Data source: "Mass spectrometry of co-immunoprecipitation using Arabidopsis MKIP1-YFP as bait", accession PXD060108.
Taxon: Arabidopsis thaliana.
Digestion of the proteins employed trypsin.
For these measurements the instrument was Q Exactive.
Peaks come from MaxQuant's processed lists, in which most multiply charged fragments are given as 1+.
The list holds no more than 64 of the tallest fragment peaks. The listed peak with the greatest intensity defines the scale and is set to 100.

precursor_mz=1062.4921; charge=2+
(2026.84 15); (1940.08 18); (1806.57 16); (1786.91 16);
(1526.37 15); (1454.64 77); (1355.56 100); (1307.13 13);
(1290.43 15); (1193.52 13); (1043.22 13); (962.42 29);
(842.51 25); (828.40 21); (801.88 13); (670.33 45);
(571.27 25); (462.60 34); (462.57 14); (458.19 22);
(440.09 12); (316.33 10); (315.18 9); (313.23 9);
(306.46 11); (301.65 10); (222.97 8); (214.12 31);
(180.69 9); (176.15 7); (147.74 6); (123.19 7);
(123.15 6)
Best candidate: VNVDEIVYTENSNSYYSK
Estimated confidence: possible
Labelled peaks: [(962.42, "y(8)"), (1355.56, "y(11)"), (1454.64, "y(12)"), (214.12, "b(2)"), (670.33, "b(6)"), (458.19, "int(NVDE)")]